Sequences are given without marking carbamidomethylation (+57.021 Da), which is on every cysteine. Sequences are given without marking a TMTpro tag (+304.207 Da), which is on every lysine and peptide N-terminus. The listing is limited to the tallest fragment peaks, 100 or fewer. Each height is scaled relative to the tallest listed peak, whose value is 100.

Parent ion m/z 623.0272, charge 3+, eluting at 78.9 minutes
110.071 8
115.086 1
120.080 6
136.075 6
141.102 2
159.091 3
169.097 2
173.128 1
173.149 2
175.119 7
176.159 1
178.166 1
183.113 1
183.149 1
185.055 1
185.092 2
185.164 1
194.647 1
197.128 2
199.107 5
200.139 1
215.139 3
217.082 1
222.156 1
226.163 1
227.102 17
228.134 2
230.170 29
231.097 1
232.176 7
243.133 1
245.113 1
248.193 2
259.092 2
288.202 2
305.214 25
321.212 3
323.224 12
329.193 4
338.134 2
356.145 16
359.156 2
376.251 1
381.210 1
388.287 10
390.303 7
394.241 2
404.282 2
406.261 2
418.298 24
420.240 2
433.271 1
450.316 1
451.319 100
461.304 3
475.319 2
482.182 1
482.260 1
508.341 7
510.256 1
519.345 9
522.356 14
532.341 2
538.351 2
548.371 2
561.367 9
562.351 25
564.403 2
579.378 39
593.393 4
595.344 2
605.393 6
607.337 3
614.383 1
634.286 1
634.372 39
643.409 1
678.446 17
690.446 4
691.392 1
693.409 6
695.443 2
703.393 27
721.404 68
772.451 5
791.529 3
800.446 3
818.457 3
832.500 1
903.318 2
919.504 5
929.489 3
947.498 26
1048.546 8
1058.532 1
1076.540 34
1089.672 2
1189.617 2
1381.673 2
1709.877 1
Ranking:
1. ITDSPEEIVQK, 0.99
Measured neutral mass: 1866.060 Da
Fragment annotation: 451.319 (y1); 226.163 (y1 2+); 579.378 (y2); 678.446 (y3); 791.529 (y4); 418.298 (b1); 519.345 (b2); 634.372 (b3); 721.404 (b4); 818.457 (b5); 947.498 (b6); 1076.540 (b7); 1189.617 (b8); 561.367 (y2-H2O); 562.351 (y2-NH3); 703.393 (b4-H2O); 800.446 (b5-H2O); 929.489 (b6-H2O); 1058.532 (b7-H2O); 390.303 (a1); 693.409 (a4); 919.504 (a6); 1048.546 (a7); 185.092 (internal-SP); 199.107 (internal-PE-CO); 200.139 (internal-VQ-CO); 215.139 (internal-EI-CO); 217.082 (internal-TD); 227.102 (internal-PE); 228.134 (internal-VQ); 231.097 (internal-EE-CO); 243.133 (internal-EI); 259.092 (internal-EE); 338.134 (internal-PEE-H2O); 356.145 (internal-PEE); 305.214 (cleaved tag)

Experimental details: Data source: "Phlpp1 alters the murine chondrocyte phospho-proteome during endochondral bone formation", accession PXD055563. This sample is of Mus musculus origin. Recorded for this sample: material: chondrocytes; extract: total protein (unenriched); fraction: 10. Peptides were produced with trypsin as the protease. The instrument used was Orbitrap Fusion Lumos.